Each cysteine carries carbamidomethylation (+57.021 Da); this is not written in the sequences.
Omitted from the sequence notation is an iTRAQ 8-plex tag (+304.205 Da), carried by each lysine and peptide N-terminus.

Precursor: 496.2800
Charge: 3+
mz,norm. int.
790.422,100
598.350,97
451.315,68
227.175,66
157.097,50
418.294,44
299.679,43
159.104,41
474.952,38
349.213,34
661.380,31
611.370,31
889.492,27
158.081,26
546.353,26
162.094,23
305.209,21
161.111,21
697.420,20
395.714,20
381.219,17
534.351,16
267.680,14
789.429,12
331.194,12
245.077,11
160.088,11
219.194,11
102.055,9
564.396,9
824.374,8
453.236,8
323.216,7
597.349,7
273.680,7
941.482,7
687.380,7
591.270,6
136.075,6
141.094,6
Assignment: LQDEVM(+15.99)K, probability 0.90
Mods: oxidation on M6; Intensity explained: 60%; Source protein: Small ribosomal subunit protein uS5 (PTTT1_LOCUS50395, A0A8J9TYP1); Organism: Phaeodactylum tricornutum; Order not shown by the fragments: none
Peak identities:
102.055 → imm E
245.077 → DE internal
267.680 → y(2)-CH4SO++
299.679 → y(2)++
305.209 → whole tag
349.213 → y(3)++
418.294 → b(1)
451.315 → y(1)
474.952 → p-CH4SO+++
534.351 → y(2)-CH4SO
546.353 → b(2)
598.350 → y(2)
661.380 → b(3)
697.420 → y(3)
790.422 → b(4)
889.492 → b(5)
941.482 → y(5)

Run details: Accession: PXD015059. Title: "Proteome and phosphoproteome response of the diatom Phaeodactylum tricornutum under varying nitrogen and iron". The biological source of the sample is Phaeodactylum tricornutum. Experimental condition: material: cells. The digest was prepared with trypsin. Measured on LTQ Orbitrap Velos.